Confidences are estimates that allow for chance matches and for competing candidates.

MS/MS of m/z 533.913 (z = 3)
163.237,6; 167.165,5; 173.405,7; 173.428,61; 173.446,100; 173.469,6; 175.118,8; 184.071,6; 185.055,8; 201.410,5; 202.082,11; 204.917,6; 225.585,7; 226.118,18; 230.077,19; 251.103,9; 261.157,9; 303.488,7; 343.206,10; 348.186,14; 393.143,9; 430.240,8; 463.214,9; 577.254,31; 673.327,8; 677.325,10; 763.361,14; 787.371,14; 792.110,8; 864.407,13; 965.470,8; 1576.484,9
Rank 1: NDYNKTTSVNDSNK
Confidence: confident, 99%
Other candidates: n/a
Matched intensity: 32%
Bonds covered: 9 of 13
Protein match: Transcription termination factor Rho (rho, Q180Y6)
Observed mass: 1598.717 Da
Fragment annotation: a2 at 202.082; b2 at 230.077; y2 at 261.157; y3 at 348.186; b3 at 393.143; y4 at 463.214; y5 at 577.254; y12-17^2 at 677.325; y7 at 763.361; y8 at 864.407; y9 at 965.470

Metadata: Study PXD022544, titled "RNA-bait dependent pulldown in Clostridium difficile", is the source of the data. The material is from Clostridioides difficile 630. Sample details: strain: 630; material: cell lysate; extract: RNA-bait pull-down eluate (streptavidin beads). Digestion protease: trypsin. MS instrument: Orbitrap Fusion | fragmentation: HCD.